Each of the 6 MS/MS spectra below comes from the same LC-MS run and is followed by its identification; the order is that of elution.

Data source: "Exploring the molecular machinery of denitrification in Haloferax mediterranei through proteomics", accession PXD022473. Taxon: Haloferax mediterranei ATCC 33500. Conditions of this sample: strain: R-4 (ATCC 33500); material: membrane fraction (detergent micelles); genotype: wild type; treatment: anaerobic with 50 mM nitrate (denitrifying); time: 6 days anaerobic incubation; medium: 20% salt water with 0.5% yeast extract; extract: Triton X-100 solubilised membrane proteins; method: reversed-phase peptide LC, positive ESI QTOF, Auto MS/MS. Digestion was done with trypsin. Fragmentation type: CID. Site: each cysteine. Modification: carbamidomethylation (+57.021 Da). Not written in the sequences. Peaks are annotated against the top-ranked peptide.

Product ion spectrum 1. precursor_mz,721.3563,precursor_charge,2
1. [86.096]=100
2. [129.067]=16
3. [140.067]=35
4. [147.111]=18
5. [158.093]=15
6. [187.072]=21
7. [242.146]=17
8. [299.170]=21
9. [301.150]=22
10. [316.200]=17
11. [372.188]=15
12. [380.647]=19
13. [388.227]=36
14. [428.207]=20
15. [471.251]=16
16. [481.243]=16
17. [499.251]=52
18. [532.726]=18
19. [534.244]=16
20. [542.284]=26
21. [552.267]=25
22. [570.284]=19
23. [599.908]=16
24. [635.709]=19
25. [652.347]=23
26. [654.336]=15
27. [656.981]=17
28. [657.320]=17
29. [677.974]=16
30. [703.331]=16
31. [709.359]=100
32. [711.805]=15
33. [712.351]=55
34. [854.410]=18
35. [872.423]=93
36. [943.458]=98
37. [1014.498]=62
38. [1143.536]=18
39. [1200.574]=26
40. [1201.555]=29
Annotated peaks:
86.096: immonium L/I
129.067: b2
158.093: y1-NH3
187.072: int(GE)
242.146: b3
299.170: b4
388.227: y4
428.207: b5
471.251: a6
481.243: b6-H2O
499.251: b6
552.267: b7-H2O
570.284: b7
652.347: y6
657.320: y13²⁺
709.359: y7
712.351: parent-H2O²⁺
854.410: y8-H2O
872.423: y8
943.458: y9
1014.498: y10
1143.536: y11
1200.574: y12
ID: GALGEAAYGTYGGVR, high
Monoisotopic mass: 1440.6997 Da
Share of listed intensity explained: 73%

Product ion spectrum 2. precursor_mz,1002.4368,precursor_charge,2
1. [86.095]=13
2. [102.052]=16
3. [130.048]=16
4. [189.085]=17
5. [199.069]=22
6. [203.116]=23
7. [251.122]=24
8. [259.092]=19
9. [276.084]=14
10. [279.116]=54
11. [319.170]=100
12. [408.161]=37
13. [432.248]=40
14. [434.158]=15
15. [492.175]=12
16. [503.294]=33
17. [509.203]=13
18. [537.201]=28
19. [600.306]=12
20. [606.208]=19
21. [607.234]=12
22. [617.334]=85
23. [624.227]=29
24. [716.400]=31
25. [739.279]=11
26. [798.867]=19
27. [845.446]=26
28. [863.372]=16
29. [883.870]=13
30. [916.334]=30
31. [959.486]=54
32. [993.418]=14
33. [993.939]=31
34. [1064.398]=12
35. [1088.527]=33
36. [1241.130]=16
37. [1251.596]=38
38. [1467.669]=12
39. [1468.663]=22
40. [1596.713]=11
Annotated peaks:
86.095: immonium L/I
251.122: a2
259.092: int(EE)
279.116: b2
319.170: y3
408.161: b3
432.248: y4
503.294: y5
509.203: a4
537.201: b4
600.306: y6-NH3
617.334: y6
624.227: b5
716.400: y7
798.867: y14²⁺
845.446: y8
863.372: y15²⁺
916.334: b7
959.486: y9
993.418: parent-H2O²⁺
993.939: parent-NH3²⁺
1088.527: y10
1251.596: y11
1467.669: y13
1468.663: y13 13C
1596.713: y14
ID: FMEESEYENEVNALGSR, high
Monoisotopic mass: 2002.8578 Da
Share of listed intensity explained: 79%
Organism: Haloferax mediterranei

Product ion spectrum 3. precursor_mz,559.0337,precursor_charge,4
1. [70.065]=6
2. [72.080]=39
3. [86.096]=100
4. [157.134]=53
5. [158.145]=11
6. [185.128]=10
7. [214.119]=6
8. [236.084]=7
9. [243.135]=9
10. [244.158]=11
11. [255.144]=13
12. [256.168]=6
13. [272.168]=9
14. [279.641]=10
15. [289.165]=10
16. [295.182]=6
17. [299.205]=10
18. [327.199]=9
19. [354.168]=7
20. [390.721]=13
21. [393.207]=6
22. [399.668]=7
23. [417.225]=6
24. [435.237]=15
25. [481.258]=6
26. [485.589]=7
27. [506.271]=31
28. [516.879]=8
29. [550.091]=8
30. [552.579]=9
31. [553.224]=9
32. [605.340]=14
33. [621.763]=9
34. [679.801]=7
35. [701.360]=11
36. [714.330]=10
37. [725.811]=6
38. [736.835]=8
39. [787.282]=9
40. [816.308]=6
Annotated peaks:
70.065: immonium P
72.080: immonium V
86.096: immonium L/I
157.134: a2
185.128: b2
214.119: int(AAA)
243.135: int(LE)
255.144: y2-NH3
256.168: b3
272.168: y2
299.205: a4
327.199: b4
417.225: y3-H2O
435.237: y3
506.271: y4
605.340: y5
714.330: b14-NH3²⁺
ID: AIAAALEDDRSDESALVAYPR, fairly high
Monoisotopic mass: 2232.1022 Da
Share of listed intensity explained: 64%
Organism: Haloferax mediterranei

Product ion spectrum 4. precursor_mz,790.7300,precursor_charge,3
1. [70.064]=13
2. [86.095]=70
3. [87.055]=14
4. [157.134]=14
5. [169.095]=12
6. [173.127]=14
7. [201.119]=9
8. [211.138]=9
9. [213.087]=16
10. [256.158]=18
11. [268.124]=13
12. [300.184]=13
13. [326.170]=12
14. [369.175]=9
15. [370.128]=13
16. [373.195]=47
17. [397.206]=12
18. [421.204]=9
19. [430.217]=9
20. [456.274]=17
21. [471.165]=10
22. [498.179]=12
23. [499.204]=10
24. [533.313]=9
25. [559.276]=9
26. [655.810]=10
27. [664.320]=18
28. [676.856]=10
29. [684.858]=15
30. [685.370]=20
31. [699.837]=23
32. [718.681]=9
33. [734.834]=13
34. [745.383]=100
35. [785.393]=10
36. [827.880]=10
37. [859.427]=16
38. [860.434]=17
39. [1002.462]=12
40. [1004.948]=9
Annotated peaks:
70.064: immonium P
86.095: immonium L/I
87.055: immonium N
173.127: a2
201.119: b2
213.087: int(PD)
326.170: int(PDI)
373.195: y7²⁺
397.206: int(PDIA)
421.204: y8-H2O²⁺
430.217: y8²⁺
456.274: b5
533.313: y5
684.858: y13²⁺
745.383: y7
859.427: y8
860.434: y8 13C
1002.462: b10
ID: TVVGVDENSTPDIALNPDSASLR, fairly high
Monoisotopic mass: 2369.1710 Da
Share of listed intensity explained: 60%
Organism: Haloferax mediterranei

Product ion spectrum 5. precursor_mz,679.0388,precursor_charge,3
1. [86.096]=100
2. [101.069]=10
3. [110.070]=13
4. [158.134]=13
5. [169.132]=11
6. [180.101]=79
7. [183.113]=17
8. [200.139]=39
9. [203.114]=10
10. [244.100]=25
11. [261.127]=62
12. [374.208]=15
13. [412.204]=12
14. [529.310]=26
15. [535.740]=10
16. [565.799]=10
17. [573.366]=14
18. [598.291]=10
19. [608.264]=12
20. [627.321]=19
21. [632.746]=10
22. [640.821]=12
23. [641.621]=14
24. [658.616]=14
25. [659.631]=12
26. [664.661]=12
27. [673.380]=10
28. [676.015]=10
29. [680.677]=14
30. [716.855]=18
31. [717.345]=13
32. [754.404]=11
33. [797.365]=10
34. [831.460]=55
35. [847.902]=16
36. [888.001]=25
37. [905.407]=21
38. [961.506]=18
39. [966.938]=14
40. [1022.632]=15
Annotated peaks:
86.096: immonium L/I
110.070: immonium H
261.127: b2
374.208: b3
529.310: y5
640.821: b11²⁺
831.460: y15²⁺
888.001: y16²⁺
961.506: y17²⁺
1022.632: y10
ID: IM(+15.99)LPFEEHGPILLPGVTR, fairly high
Monoisotopic mass: 2034.0972 Da
Share of listed intensity explained: 41%
Organism: Haloferax mediterranei

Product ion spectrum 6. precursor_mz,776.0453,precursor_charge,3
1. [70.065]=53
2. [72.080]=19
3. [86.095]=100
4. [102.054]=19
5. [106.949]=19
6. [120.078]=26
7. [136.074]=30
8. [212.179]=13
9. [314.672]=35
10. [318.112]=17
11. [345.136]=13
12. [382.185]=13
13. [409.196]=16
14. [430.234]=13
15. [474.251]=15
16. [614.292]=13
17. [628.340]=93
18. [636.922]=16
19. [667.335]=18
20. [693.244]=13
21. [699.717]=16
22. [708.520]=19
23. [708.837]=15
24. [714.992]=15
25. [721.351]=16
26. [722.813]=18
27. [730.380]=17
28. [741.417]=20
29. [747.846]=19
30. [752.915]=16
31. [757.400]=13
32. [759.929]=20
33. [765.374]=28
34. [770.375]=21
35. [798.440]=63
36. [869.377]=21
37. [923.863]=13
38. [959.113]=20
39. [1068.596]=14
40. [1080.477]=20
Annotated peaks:
70.065: immonium P
86.095: immonium L/I
102.054: immonium E
120.078: immonium F
136.074: immonium Y
314.672: y6²⁺
318.112: b3
628.340: y6
741.417: y7
770.375: parent-NH3³⁺
798.440: y8
869.377: b8
1080.477: b10
ID: MGELGFYAPNLDGYGLPGLGER, fairly high
Monoisotopic mass: 2325.1100 Da
Share of listed intensity explained: 54%
Organism: Haloferax mediterranei